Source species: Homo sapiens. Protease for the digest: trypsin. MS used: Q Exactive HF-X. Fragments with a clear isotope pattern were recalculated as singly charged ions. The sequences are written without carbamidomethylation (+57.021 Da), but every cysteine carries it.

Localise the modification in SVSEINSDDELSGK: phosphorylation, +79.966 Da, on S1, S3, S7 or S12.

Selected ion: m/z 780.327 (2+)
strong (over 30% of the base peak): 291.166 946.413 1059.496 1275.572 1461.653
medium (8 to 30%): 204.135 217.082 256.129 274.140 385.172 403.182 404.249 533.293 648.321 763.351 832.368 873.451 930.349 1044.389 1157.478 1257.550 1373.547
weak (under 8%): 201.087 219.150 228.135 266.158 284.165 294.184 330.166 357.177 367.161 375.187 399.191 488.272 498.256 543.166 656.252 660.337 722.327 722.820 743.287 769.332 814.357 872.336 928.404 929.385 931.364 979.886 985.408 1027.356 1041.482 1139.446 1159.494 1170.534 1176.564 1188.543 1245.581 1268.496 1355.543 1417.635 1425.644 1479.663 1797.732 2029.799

The modification lies on S7, hence SVSEINS[Phospho]DDELSGK. The observation of b4 at 403.182, y9 at 1044.389 and y10 at 1157.478 is consistent with S7 and inconsistent with S3. The ions y3 at 291.166, y4 at 404.249 and y6 at 648.321 fit S7 and not S12. Placement on S7 fits y9 at 1044.389, y10 at 1157.478 and y12 at 1373.547; placement on S1 does not.

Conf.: very strong, 99%
Fragment matches: y2 (204.135) | SE internal (217.082) | IN internal (228.135) | b3-18 (256.129) | b3 (274.140) | y3 (291.166) | SEI internal (330.166) | EIN internal (357.177) | a4 (375.187) | b4-18 (385.172) | b4 (403.182) | y4 (404.249) | b5-18 (498.256) | y5 (533.293) | y6 (648.321) | y7 (763.351) | b8-98 (814.357) | y8-98 (832.368) | b9-98 (929.385) | y8 (930.349) | y9-98 (946.413) | b9 (1027.356) | y9 (1044.389) | y10-98 (1059.496) | y10 (1157.478) | y11-98 (1188.543) | y11-18 (1268.496) | y12-98 (1275.572) | y12-18 (1355.543) | y12 (1373.547)